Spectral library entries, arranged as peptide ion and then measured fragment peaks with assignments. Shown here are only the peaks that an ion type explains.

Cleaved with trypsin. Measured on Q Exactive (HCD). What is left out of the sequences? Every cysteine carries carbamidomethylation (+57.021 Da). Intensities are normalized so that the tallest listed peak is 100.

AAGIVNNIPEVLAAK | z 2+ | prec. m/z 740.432
```
727.437(100) y7
285.192(54) a4
341.219(48) internal AGIV
1068.607(47) y10
242.150(41) internal AGI
200.103(37) b3
1167.677(36) y11
313.187(31) b4
129.103(23) y1-H2O
327.203(22) internal IVN
954.565(20) y9
840.522(17) y8
147.113(14) y1
1078.602(13) b11
256.166(12) internal LAA
289.189(11) y3
143.082(11) b2
623.312(11) b7-NH3
581.329(11) internal PEVLAA
326.171(10) internal PEV
384.263(10) y4-H2O
402.275(9) y4
201.124(9) y2-NH3
218.150(9) y2
510.296(9) internal PEVLA
270.180(8) internal GIV
```
Est. probability: 99%

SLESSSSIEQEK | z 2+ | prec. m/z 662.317
```
173.129(100) a2
201.124(53) b2
994.468(40) y9
1123.512(33) y10
678.288(22) b7
907.432(17) y8
820.407(16) y7
533.261(13) y4
147.113(13) y1
733.373(12) y6
101.071(11) imm(Q)
330.165(11) b3
129.103(11) y1-H2O
258.108(10) internal EQ
102.056(9) imm(E)
646.353(9) y5
1105.499(8) y10-H2O
199.071(8) internal ES-H2O
258.144(7) y2-H2O
404.217(7) y3
217.082(7) internal ES
976.467(6) y9-H2O
240.098(5) internal EQ-H2O
387.191(3) y3-NH3
130.087(3) y1-NH3
```
Est. probability: 99%

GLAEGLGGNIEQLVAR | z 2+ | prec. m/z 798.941
```
1056.582(100) y10
1226.689(39) y12
171.113(30) b2
999.562(28) y9
715.412(24) y6
242.150(22) b3
1169.664(18) y11
246.156(17) y2
143.118(17) a2
201.087(15) internal AE
175.119(14) y1
258.109(14) internal EQ
828.498(12) y7
345.225(10) y3
942.545(10) y8
586.371(9) y5
1355.725(8) y13
428.214(8) b5
458.310(7) y4
213.161(7) internal LV
101.071(6) imm(Q)
523.287(6) b6-H2O
371.194(6) b4
173.092(6) internal AE-CO
228.135(5) internal NI
343.198(5) a4
789.927(5) precursor-H2O^2
1426.762(3) y14
412.258(2) internal QLVA
```
Est. probability: 99%